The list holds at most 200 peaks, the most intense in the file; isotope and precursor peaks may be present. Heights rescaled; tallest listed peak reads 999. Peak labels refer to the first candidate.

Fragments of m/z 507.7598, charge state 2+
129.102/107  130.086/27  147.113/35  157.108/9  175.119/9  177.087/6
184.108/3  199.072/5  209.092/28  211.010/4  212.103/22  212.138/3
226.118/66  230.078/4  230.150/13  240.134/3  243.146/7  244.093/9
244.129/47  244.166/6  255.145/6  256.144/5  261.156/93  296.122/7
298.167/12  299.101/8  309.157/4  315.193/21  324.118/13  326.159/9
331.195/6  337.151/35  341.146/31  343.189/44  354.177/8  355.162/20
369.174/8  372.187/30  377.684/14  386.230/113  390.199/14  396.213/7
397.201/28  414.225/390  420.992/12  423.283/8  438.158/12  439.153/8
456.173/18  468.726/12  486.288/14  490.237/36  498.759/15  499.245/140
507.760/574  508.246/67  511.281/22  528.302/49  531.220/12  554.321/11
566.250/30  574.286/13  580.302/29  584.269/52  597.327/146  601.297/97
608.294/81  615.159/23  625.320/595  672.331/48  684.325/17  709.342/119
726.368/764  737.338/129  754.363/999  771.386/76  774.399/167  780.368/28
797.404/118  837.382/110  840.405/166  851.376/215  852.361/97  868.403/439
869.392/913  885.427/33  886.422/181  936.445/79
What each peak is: 129.10 -> y1-H2O+; 130.09 -> y1-NH3+; 147.11 -> y1+; 184.11 -> internal PN-CO; 212.10 -> internal PN; 243.15 -> y2-H2O+; 244.09 -> internal NE; 244.13 -> y2-NH3+; 256.14 -> b4++; 261.16 -> y2+; 315.19 -> a2+; 326.16 -> b2-NH3+; 341.15 -> internal PNE; 343.19 -> b2+; 369.17 -> b6-NH3++; 372.19 -> y3-H2O+; 377.68 -> b6++; 386.23 -> a3+; 390.20 -> y3+; 396.21 -> b3-H2O+; 397.20 -> b3-NH3+; 414.23 -> b3+; 498.76 -> parent-H2O++; 499.25 -> parent-NH3++; 507.76 -> parent++; 511.28 -> b4+; 584.27 -> y5-NH3+; 597.33 -> a5+; 601.30 -> y5+; 608.29 -> b5-NH3+; 625.32 -> b5+; 672.33 -> y6+; 726.37 -> a6+; 737.34 -> b6-NH3+; 754.36 -> b6+; 840.41 -> y7-H2O+; 851.38 -> b7-NH3+; 868.40 -> b7+
Shortlist:
1. RWAPNENK	high
Molecular formula: C44H67N15O13 | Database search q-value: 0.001 | Organism: Homo sapiens | Stretches of unproven order: R1-W2

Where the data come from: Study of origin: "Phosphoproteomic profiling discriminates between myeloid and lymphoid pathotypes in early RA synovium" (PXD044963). The sample under study is from Homo sapiens. Sample details: material: synovial tissue biopsy; clinical group: rheumatoid arthritis, lymphoid pathotype; treatment: none (treatment-naive); extract: total proteome. Proteins were proteolysed with trypsin. The mass spectrometer used for acquisition was Q Exactive.